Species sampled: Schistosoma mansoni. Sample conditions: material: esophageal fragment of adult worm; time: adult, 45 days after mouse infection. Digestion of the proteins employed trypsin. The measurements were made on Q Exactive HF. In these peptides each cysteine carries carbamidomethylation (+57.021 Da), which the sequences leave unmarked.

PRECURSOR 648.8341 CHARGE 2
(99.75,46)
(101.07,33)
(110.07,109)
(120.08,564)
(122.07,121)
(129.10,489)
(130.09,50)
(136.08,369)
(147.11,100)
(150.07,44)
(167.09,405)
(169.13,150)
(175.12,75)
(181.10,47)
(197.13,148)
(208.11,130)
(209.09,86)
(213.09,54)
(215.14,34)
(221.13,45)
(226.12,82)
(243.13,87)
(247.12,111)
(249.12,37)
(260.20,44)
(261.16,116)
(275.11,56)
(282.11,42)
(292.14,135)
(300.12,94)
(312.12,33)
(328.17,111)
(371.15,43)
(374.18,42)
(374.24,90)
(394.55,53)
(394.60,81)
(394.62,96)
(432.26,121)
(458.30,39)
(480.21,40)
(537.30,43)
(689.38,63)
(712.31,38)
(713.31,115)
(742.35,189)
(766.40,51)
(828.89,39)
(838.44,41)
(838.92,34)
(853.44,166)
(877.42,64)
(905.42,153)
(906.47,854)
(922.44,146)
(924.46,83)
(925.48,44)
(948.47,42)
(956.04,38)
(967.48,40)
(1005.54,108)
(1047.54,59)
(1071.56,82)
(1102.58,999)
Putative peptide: QPFASTQYLNK [secure]
Modifications: none; Chemical formula: C59H89N15O18; Monoisotopic mass: 1295.6510 Da; Precursor mass error: +2.0 ppm; Bonds covered: 7 of 10; Neutral mass: 1295.654 Da; Order taken from the database: Q1-P2, F3-A4, T6-Q7
Assignments: 906.47 y8-H2O; 120.08 Imm-F; 129.10 y1-H2O; 136.08 Imm-Y; 742.35 b7-H2O; 853.44 y7; 905.42 b8-H2O; 208.11 b2-H2O; 261.16 y2; 147.11 y1; 374.24 y3; 209.09 b2-NH3; 1071.56 y9; 226.12 b2; 766.40 y6; 130.09 y1-NH3; 537.30 y4; 480.21 int. STQY; 101.07 a1